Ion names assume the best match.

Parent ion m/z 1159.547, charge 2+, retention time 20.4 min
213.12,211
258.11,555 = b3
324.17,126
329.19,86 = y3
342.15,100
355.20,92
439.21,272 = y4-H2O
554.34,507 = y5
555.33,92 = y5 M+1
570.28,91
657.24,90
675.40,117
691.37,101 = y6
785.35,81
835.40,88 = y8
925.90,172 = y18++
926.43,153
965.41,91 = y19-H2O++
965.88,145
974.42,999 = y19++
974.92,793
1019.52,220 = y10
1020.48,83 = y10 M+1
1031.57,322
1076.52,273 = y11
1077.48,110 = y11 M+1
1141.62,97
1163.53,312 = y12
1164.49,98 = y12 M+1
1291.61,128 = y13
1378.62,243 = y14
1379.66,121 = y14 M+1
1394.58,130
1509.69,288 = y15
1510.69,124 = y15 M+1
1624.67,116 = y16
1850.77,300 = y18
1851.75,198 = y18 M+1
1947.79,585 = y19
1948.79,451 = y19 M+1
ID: SAVLPPEDMSQSGPSGSHPQGPR
Confidence: 99%
Alternatives: none
Modifications: none
Formula: C96H152N30O35S
Calculated mass: 2317.0757 Da
Share of listed intensity explained: 72%
Bond coverage: 14 of 22
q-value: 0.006
From protein: Ribosomal RNA processing protein 1 homolog B (RRP1B, Q14684)
Termini: one end was not made by the enzyme

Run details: The analysed material came from Homo sapiens. Streptavidin-agarose affinity purification of biotinylated proteins from one 15 cm dish; on-bead tryptic digestion; LC-MS/MS on LTQ Orbitrap with 45 or 60 min gradients; MaxQuant analysis. Experimental condition: strain: HEK293A; material: cells; genotype: co-transfected NTD-RRP1B and CTD-PP1g split TurboID; treatment: biotin labeling; time: 4 h biotin labeling; extract: streptavidin affinity purification, on-bead digestion. Proteins were cut into peptides with trypsin. Mass spectrometer LTQ Orbitrap, fragmentation HCD. Fragments were measured at unit resolution, so match them within 0.5 m/z.